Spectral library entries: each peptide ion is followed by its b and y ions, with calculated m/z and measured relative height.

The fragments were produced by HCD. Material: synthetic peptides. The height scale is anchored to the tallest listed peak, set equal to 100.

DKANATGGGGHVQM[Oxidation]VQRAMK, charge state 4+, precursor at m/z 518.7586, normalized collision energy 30
147.113 15 y1
244.129 15 b2
301.151 3 b6++
315.166 10 b3
358.172 3 b8++
415.218 5 y10+++
429.209 8 b4
434.225 3 y11+++
440.231 3 y7++
453.232 5 y12+++
472.240 14 y13+++
483.723 5 b11++
491.247 22 y14+++
500.246 24 b5
504.260 7 y8++
524.929 20 y15+++
548.608 7 y16+++
553.794 10 y9++
575.281 3 b17+++
586.623 5 y17+++
597.286 3 b13++
598.960 15 b18+++
610.302 8 y18+++
622.324 5 y10++
642.641 8 b19+++
650.834 3 y11++
679.345 7 y12++
707.856 20 y13++
736.366 100 y14++
786.890 31 y15++
822.409 14 y16++

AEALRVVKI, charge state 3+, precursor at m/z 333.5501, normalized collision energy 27
132.102 61 y1
201.087 65 b2
260.197 49 y2
272.124 2 b3
307.721 10 y5++
359.265 6 y3
364.263 10 y6++
399.782 100 y7++
458.334 4 y4
464.303 39 y8++
614.435 22 y5
727.519 16 y6
739.446 4 b7
798.556 8 y7

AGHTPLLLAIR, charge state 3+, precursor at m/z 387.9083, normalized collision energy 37
175.119 71 y1
266.125 31 b3
288.203 26 y2
359.240 100 y3
367.172 49 b4
464.225 6 b5
472.324 94 y4
577.309 15 b6
585.408 28 y5
690.393 4 b7

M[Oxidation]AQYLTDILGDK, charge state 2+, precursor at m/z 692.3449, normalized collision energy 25
147.113 5 y1
219.080 50 b2
262.140 4 y2
319.161 26 y3
347.138 72 b3
432.245 19 y4
437.748 1 y8++
510.202 27 b4
545.329 11 y5
583.309 11 y10++
623.286 16 b5
660.356 71 y6
724.333 4 b6
761.404 66 y7
839.360 4 b7
874.488 63 y8
952.444 6 b8
1037.551 100 y9
1065.529 5 b9
1165.610 48 y10
1236.647 12 y11

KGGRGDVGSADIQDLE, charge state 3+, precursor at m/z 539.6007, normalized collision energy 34
148.060 40 y1
261.145 12 y2
407.712 4 b9++
443.230 8 b10++
500.744 100 b11++
557.286 35 b12++
571.295 5 b6
621.315 9 b13++
678.829 39 b14++
727.385 2 b8
735.371 1 b15++
814.417 1 b9
885.454 2 b10
1000.481 10 b11
1113.565 3 b12

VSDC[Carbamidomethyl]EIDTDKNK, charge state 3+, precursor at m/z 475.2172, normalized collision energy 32
131.081 2 y2++
147.113 24 y1
187.108 26 b2
261.156 38 y2
303.166 11 y5++
360.680 5 y6++
389.251 33 y3
417.222 4 y7++
462.165 3 b4
481.743 4 y8++
504.278 18 y4
561.758 73 y9++
591.208 7 b5
605.325 48 y5
619.272 42 y10++
662.788 99 y11++
720.352 100 y6
833.436 75 y7
962.479 49 y8
1122.510 11 y9